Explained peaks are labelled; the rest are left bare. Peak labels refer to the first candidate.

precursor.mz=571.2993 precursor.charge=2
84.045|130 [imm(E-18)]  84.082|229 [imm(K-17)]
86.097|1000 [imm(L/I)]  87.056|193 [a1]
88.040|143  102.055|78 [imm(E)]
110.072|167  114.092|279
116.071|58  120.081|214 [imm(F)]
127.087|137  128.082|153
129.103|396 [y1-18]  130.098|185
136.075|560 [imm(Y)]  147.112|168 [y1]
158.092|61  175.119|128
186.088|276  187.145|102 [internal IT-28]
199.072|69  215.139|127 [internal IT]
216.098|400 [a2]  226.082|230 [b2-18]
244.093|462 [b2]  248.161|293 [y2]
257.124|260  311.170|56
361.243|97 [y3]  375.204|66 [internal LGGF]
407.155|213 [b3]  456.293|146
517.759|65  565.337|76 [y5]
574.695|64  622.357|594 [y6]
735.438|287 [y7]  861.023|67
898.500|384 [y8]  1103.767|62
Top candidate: NEYLGGFITK (0.99)
PTMs: none
Molecular formula: C53H80N12O16
Theoretical neutral mass: 1140.5815 Da
Error: +2.2 ppm
Explained intensity: 73%
Backbone bonds with an ion: 7 of 9
Residues the ladder does not order: N1-E2, G6-F7

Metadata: Taxonomy: Flavobacterium johnsoniae. Recorded for this sample: strain: CJ1827 (streptomycin-resistant derivative of ATCC 17061); material: cell lysate; medium: Casitone Yeast Extract (CYE); extract: anti-GFP co-immunoprecipitation after DSSO cross-linking. Peptides were generated by digestion with trypsin. Spectra were acquired on Q Exactive Plus. Fragment peaks have been charge-reduced to 1+ wherever their charge could be determined.